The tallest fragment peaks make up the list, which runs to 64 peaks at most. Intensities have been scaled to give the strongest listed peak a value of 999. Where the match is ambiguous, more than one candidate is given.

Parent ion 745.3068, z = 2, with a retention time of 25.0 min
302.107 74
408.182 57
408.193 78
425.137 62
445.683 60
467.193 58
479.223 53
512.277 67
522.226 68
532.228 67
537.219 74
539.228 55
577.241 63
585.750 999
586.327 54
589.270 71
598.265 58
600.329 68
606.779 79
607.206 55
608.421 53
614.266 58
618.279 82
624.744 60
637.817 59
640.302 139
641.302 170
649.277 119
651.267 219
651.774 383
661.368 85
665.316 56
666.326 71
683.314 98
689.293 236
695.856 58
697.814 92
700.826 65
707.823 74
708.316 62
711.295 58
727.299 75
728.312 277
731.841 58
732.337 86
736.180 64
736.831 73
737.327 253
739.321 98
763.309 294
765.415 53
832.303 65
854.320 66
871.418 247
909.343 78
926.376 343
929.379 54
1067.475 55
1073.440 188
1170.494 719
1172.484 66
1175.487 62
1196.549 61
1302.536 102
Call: TSMPFYNSEEER, confident
Chemical formula: C63H92N16O24S
Precursor error: -13.5 ppm
Matched intensity: 41%
Bonds covered: 6 of 11
Residues the ladder does not order: T1-S2, S8-R12
Fragment ions: 585.750 y9++ | 1170.494 y9+ | 926.376 y7+ | 763.309 y6+ | 651.267 y10++ | 1073.440 y8+ | 649.277 y5+ | 909.343 y7-NH3+ | 727.299 b6+ | 537.219 y8++ | 522.226 int PFYN | 577.241 y9-NH3++ | 539.228 int MPFY

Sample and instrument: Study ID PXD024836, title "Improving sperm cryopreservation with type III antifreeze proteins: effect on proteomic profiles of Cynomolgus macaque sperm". Recorded for this sample: organism: Macaca fascicularis; material: sperm. The sample was digested using trypsin. Acquired on timsTOF Pro.